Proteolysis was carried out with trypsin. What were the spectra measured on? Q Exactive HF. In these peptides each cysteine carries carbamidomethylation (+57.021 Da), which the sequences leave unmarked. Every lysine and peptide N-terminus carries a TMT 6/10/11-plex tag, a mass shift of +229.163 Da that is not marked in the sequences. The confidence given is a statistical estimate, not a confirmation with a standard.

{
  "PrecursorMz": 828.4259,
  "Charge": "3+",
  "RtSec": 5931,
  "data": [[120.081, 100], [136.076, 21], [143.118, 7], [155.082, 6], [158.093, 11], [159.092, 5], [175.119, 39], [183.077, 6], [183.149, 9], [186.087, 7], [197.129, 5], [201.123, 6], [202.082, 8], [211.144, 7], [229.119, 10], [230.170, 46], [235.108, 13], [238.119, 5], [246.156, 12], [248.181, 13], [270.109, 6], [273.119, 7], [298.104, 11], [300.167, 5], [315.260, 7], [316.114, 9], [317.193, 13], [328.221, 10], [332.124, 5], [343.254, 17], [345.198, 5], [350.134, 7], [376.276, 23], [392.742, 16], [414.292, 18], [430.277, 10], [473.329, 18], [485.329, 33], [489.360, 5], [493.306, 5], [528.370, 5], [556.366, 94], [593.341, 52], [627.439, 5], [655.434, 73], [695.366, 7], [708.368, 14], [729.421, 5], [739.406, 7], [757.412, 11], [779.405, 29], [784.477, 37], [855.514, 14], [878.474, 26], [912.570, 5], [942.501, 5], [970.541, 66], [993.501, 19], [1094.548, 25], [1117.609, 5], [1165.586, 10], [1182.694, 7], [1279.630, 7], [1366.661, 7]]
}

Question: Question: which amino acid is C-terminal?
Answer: Arginine, written R.

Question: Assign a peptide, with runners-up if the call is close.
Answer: LAAAVEADFSNATDVADYLAAR
Confidence in the match: 99%

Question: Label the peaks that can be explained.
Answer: 120.081 F immonium | 136.076 Y immonium | 158.093 y1-NH3 | 175.119 y1 | 186.087 internal NA | 201.123 internal VE-CO | 202.082 internal SN | 229.119 internal VE | 230.170 whole tag | 235.108 internal FS | 246.156 y2 | 273.119 internal SNA | 298.104 internal EAD-H2O | 300.167 y3-NH3 | 315.260 a1 | 316.114 internal EAD | 317.193 y3 | 332.124 internal DFS-H2O | 343.254 b1 | 350.134 internal DFS | 414.292 b2 | 430.277 y4 | 485.329 b3 | 528.370 a4 | 556.366 b4 | 593.341 y5 | 627.439 a5 | 655.434 b5 | 708.368 y6 | 779.405 y7 | 784.477 b6 | 855.514 b7 | 878.474 y8 | 970.541 b8 | 993.501 y9 | 1094.548 y10 | 1117.609 b9 | 1165.586 y11 | 1279.630 y12 | 1366.661 y13

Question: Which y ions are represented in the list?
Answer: y1, y2, y3, y4, y5, y6, y7, y8, y9, y10, y11, y12 and y13.

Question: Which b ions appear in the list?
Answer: b1, b2, b3, b4, b5, b6, b7, b8 and b9.